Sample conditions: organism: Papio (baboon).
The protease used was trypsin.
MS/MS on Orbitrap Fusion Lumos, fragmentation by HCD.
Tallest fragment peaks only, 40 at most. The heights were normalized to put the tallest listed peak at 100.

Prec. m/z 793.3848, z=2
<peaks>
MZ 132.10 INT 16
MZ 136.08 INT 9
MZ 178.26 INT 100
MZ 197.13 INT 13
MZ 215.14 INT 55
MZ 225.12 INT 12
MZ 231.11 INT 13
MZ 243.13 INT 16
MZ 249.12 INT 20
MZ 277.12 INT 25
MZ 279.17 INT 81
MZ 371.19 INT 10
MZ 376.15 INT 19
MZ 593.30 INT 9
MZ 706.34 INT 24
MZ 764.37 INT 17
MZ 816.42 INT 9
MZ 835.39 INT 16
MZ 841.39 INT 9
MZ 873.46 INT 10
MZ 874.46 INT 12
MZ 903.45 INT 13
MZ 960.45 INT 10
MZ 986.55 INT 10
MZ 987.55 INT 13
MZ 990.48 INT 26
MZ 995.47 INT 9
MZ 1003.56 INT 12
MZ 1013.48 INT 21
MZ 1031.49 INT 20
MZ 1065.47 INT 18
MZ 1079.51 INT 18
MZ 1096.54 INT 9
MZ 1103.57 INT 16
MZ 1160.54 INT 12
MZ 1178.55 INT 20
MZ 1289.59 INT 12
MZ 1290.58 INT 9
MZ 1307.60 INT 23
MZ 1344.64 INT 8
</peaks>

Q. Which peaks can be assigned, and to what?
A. y_1 +L at 132.10 | y_2 +F at 279.17 | b_2 +EL at 243.13 | b_8 at 960.45 | b_9 +A at 1031.49 | b_10 +F at 1178.55 | b_11 +E at 1307.60 | b_2-H2O at 225.12 | b_7-H2O at 841.39 | b_9-H2O at 1013.48 | b_10-H2O at 1160.54 | b_11-H2O at 1289.59 | b_11-NH3 at 1290.58 | a_2 at 215.14 | internal-FE-CO at 249.12 | internal-FE at 277.12

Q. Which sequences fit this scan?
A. ELTEEKETAFEFL, high

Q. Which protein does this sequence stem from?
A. Malate dehydrogenase (MDH1, A0A2I3MVX8, Papio anubis), residues 319 to 331.

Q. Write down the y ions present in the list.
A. y1 and y2.